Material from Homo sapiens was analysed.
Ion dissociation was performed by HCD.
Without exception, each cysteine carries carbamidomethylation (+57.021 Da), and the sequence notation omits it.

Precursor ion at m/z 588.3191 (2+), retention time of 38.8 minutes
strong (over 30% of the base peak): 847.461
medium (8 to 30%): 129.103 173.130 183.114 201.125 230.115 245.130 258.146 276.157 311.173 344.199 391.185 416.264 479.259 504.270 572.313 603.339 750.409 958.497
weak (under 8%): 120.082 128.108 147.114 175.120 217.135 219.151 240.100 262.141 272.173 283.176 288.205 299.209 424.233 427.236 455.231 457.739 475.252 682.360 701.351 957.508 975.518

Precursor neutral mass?
From (m/z − 1.00728) × 2 we get 1174.624 Da.

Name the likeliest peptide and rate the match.
VTQPFVIDEK
P(correct): 0.90

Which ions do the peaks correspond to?
847.461 y7, 504.270 y4, 311.173 b3-H2O, 183.114 b2-H2O, 479.259 y8-H2O 2+, 958.497 y8-NH3, 276.157 y2, 173.130 a2, 391.185 y3, 344.199 PFV internal, 603.339 y5, 201.125 b2, 572.313 PFVID internal, 230.115 TQ internal, 258.146 y2-H2O, 129.103 y1-H2O, 245.130 PF internal, 750.409 y6, 120.082 immonium F, 424.233 y7 2+, 147.114 y1, 975.518 y8, 957.508 y8-H2O, 701.351 PFVIDE internal, 217.135 PF-CO internal